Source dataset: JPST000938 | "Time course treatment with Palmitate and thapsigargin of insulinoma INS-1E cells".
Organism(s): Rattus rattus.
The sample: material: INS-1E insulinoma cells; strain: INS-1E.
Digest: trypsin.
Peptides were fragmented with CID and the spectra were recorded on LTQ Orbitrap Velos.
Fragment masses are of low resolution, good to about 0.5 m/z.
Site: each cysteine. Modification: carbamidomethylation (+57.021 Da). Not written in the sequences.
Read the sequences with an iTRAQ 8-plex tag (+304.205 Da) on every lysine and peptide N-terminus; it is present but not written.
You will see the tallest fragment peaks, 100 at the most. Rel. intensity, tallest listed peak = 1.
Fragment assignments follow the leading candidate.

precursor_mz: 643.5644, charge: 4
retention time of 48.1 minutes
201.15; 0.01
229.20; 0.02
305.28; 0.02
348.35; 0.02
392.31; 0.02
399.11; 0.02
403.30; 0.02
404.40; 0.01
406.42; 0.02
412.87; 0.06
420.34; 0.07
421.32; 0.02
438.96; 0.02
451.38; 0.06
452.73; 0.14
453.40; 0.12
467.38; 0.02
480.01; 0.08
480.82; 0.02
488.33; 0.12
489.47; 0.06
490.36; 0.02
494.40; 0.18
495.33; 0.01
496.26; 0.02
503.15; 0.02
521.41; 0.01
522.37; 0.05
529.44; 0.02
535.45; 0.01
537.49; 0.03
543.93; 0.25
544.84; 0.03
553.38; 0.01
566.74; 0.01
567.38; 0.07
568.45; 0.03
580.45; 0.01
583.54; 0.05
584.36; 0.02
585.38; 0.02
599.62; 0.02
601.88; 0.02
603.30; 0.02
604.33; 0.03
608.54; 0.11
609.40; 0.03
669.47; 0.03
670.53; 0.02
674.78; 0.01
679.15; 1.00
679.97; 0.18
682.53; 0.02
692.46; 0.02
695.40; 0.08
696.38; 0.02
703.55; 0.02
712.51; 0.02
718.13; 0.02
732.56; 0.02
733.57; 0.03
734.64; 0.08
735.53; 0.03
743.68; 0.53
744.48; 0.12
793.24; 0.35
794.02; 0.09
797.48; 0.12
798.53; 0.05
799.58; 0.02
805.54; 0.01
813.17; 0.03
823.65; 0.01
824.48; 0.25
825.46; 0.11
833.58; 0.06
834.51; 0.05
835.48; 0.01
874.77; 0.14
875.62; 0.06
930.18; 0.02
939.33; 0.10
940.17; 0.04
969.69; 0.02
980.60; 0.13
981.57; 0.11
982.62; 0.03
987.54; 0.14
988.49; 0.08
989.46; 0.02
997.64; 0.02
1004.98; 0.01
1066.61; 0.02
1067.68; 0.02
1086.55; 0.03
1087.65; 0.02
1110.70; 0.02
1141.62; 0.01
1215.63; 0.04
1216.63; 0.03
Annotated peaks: 480.01 = y8²⁺; 537.49 = y9²⁺ +D; 679.15 = y12²⁺ +PGE; 743.68 = y13²⁺ +E; 793.24 = y14²⁺ +V; 874.77 = y15²⁺ +Y; 939.33 = y16²⁺ +E; 420.34 = b1 +D; 567.38 = b2 +F; 695.40 = b3 +Q; 824.48 = b4 +E; 987.54 = b5 +Y; 494.40 = b5²⁺; 1086.55 = b6 +V; 543.93 = b6²⁺; 1215.63 = b7 +E; 608.54 = b7²⁺; 392.31 = a1; 421.32 = b1 isotope; 568.45 = b2 isotope; 825.46 = b4 isotope; 988.49 = b5 isotope; 1087.65 = b6 isotope; 1216.63 = b7 isotope
Candidate: DFQEYVEPGEDFPASPQRR
Probability correct: 99%
Next best: none in contention
Calculated mass: 2570.2344 Da; Precursor mass error: -2.3 ppm; Intensity explained: 57%; Backbone bonds with an ion: 9 of 18